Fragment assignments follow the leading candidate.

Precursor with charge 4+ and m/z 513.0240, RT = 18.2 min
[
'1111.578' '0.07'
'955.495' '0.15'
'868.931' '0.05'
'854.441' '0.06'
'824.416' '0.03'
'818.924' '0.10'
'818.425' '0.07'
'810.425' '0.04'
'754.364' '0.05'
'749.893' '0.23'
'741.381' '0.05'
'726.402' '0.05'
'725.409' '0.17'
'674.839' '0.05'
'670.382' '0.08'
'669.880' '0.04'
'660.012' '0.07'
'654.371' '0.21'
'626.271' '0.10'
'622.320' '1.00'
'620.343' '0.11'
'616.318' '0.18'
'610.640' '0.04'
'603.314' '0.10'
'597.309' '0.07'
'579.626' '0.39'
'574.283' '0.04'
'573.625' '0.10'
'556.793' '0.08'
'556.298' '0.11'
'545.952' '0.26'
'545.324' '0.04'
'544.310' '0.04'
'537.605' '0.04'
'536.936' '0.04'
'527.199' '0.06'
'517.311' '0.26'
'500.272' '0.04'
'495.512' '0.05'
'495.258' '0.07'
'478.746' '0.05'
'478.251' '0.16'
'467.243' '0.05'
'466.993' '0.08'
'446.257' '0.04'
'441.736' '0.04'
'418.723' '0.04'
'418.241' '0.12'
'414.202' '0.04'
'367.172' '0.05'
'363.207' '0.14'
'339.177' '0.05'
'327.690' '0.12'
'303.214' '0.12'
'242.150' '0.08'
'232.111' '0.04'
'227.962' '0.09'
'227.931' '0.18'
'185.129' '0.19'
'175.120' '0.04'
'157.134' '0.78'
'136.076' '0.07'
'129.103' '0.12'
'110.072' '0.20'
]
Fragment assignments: 303.214 y2 +RK; 418.241 y3 +D; 517.311 y4 +V; 654.371 y5 +H; 327.690 y5²⁺; 725.409 y6 +A; 363.207 y6²⁺; 854.441 y7 +E; 955.495 y8 +T; 478.251 y8²⁺; 1111.578 y10 +GV; 556.298 y10²⁺; 620.343 y11²⁺ +K; 669.880 y12²⁺ +V; 749.893 y13²⁺ +C(cam); 500.272 y13³⁺; 818.425 y14²⁺ +H; 545.952 y14³⁺; 603.314 y16³⁺ +AT; 622.320 y17³⁺ +G; 466.993 y17⁴⁺; 660.012 y18³⁺ +L; 185.129 b2 +AL; 242.150 b3 +G; 129.103 y1-H2O; 418.723 y7-H2O²⁺; 741.381 y13-NH3²⁺; 157.134 a2; 367.172 int. GATH; 110.072 imm H; 467.243 y17⁴⁺ isotope; 818.924 y14²⁺ isotope
Sequence: ALGATHC(cam)VKGVTEAHVDRK (99%)
Chemical formula: C86H145N29O27S | Calculated mass: 2048.0585 Da | Error: +4.1 ppm | Cleavages seen: 15 of 18 | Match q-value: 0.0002 | Protein match: ES1 protein homolog, mitochondrial isoform X1 (CUNH21orf33, A0AAX6P2N6) | Position in protein: 220-238 | Protein's organism: Heterocephalus glaber | Observed mass: 2048.067 Da

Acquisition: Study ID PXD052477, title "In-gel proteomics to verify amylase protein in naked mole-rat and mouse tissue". Species in the dataset: Mus musculus and Heterocephalus glaber. Conditions of this sample: extract: in-gel tryptic digest. The digest was prepared with trypsin. Recorded with HCD fragmentation (instrument: Orbitrap Exploris 480).